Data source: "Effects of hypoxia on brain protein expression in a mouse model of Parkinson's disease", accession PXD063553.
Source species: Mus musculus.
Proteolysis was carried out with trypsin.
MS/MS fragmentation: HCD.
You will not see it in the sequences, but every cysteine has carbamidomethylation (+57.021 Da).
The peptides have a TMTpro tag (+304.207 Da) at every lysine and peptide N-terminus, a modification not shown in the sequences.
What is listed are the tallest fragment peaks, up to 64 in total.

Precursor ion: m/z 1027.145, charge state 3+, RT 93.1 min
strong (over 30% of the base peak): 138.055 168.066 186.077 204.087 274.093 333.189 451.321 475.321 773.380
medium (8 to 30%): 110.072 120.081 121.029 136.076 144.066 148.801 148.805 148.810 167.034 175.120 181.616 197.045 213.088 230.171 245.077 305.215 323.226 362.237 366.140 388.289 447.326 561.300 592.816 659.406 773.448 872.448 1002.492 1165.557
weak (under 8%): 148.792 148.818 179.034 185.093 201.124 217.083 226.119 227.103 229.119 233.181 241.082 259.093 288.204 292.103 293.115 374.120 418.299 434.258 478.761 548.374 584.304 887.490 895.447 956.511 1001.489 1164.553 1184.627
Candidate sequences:
1. GLPSNNS[+79.9663]LDFLDEEYEVPDLDGTR (firm, 99%)
Molecular formula: C124[13C]7H201N30[15N]2O51P | Monoisotopic mass: 3078.4032 Da | Explained intensity: 36% | Observed mass: 3078.413 Da
Ions assigned: 475.32 b2, 773.38 y7, 333.19 y3, 120.08 imm. F, 305.22 cleaved tag, 561.30 y5, 362.24 b1, 136.08 imm. Y, 175.12 y1, 872.45 y8, 773.45 b5, 659.41 b4, 1002.49 y9 13C, 447.33 a2, 1165.56 y10 13C, 887.49 b6, 1001.49 y9, 956.51 b7-H3PO4, 1164.55 y10, 374.12 internal DEE, 1184.63 b9-H3PO4